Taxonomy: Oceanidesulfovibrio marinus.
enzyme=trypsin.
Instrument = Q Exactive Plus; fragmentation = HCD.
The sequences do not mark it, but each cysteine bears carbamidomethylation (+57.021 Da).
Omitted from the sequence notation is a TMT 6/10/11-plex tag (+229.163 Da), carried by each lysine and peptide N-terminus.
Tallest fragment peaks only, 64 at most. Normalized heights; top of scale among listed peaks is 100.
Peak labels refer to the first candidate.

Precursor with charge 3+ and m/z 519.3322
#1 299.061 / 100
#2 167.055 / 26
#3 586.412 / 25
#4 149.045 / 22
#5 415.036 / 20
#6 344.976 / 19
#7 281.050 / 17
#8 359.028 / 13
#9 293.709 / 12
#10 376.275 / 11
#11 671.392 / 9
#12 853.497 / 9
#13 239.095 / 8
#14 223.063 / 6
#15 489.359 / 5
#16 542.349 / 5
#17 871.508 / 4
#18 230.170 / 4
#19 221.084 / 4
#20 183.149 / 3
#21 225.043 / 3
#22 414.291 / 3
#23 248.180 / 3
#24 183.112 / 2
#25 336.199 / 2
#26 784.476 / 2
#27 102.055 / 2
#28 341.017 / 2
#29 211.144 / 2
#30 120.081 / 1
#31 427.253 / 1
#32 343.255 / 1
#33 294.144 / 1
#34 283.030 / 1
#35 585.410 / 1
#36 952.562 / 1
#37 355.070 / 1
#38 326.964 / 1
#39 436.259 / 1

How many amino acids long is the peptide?
10 residues.

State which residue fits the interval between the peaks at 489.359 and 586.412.
The residue matching the gap of 97.053 is proline (P), residue mass 97.053.

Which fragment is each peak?
586.412 = y3, 293.709 = y3(2+), 376.275 = y1, 671.392 = b4, 853.497 = b6-H2O, 489.359 = y2, 542.349 = b3, 871.508 = b6, 230.170 = intact tag, 414.291 = b2, 784.476 = b5, 102.055 = E immonium, 343.255 = b1, 952.562 = b7-H2O

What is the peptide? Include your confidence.
LAQELSVPLK 99%